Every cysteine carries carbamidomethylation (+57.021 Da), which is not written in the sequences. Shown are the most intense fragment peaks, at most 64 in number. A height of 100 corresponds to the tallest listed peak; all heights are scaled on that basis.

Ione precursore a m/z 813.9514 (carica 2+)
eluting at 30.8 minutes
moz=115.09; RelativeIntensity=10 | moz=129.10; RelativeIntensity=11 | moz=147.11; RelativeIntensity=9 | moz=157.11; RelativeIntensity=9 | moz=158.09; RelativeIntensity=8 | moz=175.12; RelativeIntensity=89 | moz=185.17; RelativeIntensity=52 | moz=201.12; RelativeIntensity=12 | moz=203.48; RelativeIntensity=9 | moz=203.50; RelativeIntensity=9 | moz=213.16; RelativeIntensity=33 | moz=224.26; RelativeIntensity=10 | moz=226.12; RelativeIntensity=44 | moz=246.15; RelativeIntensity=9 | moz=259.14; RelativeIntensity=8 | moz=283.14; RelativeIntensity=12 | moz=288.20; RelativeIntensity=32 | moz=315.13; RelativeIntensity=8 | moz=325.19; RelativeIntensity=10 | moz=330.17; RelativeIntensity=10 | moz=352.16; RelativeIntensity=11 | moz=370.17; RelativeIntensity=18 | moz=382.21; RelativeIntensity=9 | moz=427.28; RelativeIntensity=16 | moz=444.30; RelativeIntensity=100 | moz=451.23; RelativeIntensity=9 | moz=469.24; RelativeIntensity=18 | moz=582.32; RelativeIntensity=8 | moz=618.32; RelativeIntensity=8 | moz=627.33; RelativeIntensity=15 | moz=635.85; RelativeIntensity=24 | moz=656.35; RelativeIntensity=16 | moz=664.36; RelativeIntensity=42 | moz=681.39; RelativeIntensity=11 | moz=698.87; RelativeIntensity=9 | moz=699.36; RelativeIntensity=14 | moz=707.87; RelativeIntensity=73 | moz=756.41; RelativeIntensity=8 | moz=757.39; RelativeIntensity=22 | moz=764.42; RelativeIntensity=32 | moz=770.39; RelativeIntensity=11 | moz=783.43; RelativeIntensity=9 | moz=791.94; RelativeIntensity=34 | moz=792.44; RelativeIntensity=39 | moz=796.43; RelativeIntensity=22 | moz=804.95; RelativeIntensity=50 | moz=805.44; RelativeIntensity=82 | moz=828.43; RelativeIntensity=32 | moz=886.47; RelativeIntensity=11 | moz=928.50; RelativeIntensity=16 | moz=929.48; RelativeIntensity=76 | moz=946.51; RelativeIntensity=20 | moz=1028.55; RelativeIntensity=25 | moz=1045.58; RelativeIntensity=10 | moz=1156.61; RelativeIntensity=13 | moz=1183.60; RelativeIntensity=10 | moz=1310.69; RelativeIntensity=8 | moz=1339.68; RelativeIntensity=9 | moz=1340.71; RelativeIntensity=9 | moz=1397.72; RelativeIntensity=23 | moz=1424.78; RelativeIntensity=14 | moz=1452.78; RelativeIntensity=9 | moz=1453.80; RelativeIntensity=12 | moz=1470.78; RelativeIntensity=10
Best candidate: VLSGPQVTATNDRLR (confidence 99%)
Mods: none | Formula: C68H119N23O23 | Calculated monoisotopic mass: 1625.8849 Da | Error: +2.0 ppm | Intensity explained: 78% | Cleavages seen: 9 of 14 | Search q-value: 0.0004 | Neutral mass: 1625.888 Da | Stretches of unproven order: P5-Q6, T8-D12
Peak identities:
y(1) 175.12
y(2) 288.20
y(3) 444.30
y(8) 946.51
y(9) 1045.58
y(11)^2+ 635.85
y(12)^2+ 664.36
y(13)^2+ 707.87
y(14)^2+ 764.42
b(2) 213.16
b(6) 582.32
b(7) 681.39
b(12) 1183.60
b(14) 1452.78
y(1)-H2O 157.11
y(1)-NH3 158.09
y(3)-NH3 427.28
y(5)-NH3 656.35
y(6)-H2O 756.41
y(6)-NH3 757.39
y(7)-NH3 828.43
y(8)-H2O 928.50
y(8)-NH3 929.48
y(9)-NH3 1028.55
y(10)-NH3 1156.61
y(11)-NH3^2+ 627.33
y(12)-NH3 1310.69
y(13)-NH3 1397.72
y(13)-H2O^2+ 698.87
y(13)-NH3^2+ 699.36
a(2) 185.17
parent-H2O^2+ 804.95
parent-NH3^2+ 805.44
int LS 201.12
int PQ 226.12
int GPQ 283.14
int PQV 325.19
int SGPQ 370.17
int GPQV 382.21
b(14) isotope 1453.80

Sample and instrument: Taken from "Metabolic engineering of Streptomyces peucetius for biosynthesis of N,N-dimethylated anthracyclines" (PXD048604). The sample derives from Streptomyces peucetius subsp. caesius. Proteolytic enzyme: trypsin. MS/MS on Q Exactive HF, fragmentation by HCD.